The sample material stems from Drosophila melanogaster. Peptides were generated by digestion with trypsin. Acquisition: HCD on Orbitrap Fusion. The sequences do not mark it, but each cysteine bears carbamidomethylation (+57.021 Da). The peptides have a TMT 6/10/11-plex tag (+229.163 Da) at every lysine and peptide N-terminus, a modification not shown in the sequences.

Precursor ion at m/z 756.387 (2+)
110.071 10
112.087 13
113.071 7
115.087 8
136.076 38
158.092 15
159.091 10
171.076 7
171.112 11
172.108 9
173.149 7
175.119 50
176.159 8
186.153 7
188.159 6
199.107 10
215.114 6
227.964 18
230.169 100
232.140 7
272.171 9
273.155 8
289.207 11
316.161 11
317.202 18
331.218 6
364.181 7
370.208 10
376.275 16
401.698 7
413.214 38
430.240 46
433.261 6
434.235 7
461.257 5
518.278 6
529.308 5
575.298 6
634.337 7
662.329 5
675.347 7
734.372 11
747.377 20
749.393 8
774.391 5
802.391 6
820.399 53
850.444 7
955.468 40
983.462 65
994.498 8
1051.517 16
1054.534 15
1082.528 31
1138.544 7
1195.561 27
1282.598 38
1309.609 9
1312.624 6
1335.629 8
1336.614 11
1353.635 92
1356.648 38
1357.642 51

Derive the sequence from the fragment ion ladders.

Given a precursor m/z of 756.387 and a charge of 2+, the neutral mass equals 1510.759 Da.

The y ladder begins at 19.018 (water plus a proton) and is read from the C-terminus:
y1 175.119: +156.101 = R
y2 232.140: +57.021 = G
y4 430.240: +198.100 = a gap that fits P + T (order open)
y5 529.308: +99.068 = V
y7 749.393: +220.085 = a gap that fits G + Y (order open)
y8 850.444: +101.051 = T
y10 994.498: +144.054 = a gap that fits G + S (order open)
y11 1051.517: +57.019 = G
y12 1138.544: +87.027 = S
y13 1195.561: +57.017 = G
What is left from the last y ion to MH+: 316.21 = S with the terminal +229.16

We read the b series from the N-terminus, starting from a proton (1.007):
b1 317.202: +316.195 = S with the terminal +229.16
b3 461.257: +144.055 = a gap that fits G + S (order open)
b4 518.278: +57.021 = G
b5 575.298: +57.020 = G
b6 662.329: +87.031 = S
b8 820.399: +158.070 = a gap that fits A + S, or G + T (order open)
b9 983.462: +163.063 = Y
b10 1082.528: +99.066 = V

Between the cleavages of b 820.399 and y 749.393, by the precursor mass: 57.02 = G

Reading, N- to C-terminus: SGSGGSTGYV<gap 198.100>GR (unresolved stretches are given as masses).

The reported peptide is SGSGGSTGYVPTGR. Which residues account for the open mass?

198.100 Da is PT, whose residues add up to 198.100.
The whole peptide comes to 1510.758 Da, against 1510.759 measured.

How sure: 0.99
Labelled peaks:
- 112.09: imm. R-NH3
- 136.08: imm. Y
- 158.09: y1-NH3
- 171.11: internal PT-CO
- 175.12: y1
- 199.11: internal PT
- 215.11: y2-NH3
- 230.17: tag ion
- 232.14: y2
- 289.21: a1
- 316.16: y3-NH3
- 317.20: b1
- 413.21: y4-NH3
- 430.24: y4
- 433.26: a3
- 461.26: b3
- 518.28: b4
- 529.31: y5
- 575.30: b5
- 634.34: a6
- 662.33: b6
- 675.35: y6-NH3
- 747.38: prec-H2O(2+)
- 749.39: y7
- 802.39: b8-H2O
- 820.40: b8
- 850.44: y8
- 955.47: a9
- 983.46: b9
- 994.50: y10
- 1051.52: y11
- 1054.53: a10
- 1082.53: b10
- 1138.54: y12
- 1195.56: y13